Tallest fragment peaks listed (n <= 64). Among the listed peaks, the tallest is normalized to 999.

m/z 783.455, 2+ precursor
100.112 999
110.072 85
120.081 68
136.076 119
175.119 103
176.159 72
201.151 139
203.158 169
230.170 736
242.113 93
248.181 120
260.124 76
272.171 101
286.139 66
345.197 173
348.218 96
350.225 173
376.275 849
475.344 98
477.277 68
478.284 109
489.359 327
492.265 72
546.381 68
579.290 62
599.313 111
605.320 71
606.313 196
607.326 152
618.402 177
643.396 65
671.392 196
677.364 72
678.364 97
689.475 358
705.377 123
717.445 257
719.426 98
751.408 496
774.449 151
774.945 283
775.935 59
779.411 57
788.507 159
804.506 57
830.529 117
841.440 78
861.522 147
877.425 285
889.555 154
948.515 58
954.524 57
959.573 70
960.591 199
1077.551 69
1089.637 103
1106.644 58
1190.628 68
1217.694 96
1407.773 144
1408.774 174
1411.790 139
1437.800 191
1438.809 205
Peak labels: 376.275 y1 +K(+229.16); 489.359 y2 +I; 689.475 y4 +TV; 804.506 y5 +D; 861.522 y6 +G; 960.591 y7 +V; 345.197 b1 +(+229.16)-D; 492.265 b2 +F; 606.313 b3 +N; 705.377 b4 +V; 877.425 b6 +GD; 1190.628 b9 +TVI; 774.449 parent-H2O++; 120.081 imm F; 230.170 whole tag
What it could be:
1. (+229.16)-DFNVGDTVIK(+229.16) (high)
Formula: C65[13C]8H118N14[15N]2O21; Calculated monoisotopic mass: 1564.8867 Da; Share of listed intensity explained: 36%; Cleavages seen: 8 of 9; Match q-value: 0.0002; Protein match: Flagellar biosynthesis protein FlgA (DQK91_14345, A0A6P1ZDE8); Residues: 57-66; Organism: Oceanidesulfovibrio marinus; Precursor neutral mass: 1564.895 Da

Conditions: Source organism: Oceanidesulfovibrio marinus. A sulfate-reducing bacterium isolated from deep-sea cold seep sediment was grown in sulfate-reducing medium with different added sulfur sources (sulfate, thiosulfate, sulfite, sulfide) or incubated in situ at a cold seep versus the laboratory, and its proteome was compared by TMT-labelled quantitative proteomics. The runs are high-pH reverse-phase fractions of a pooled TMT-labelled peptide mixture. Recorded for this sample: run type: fraction series; strain: CS1; material: cells. The sample was digested using trypsin. How were the spectra acquired? On Q Exactive Plus, using HCD.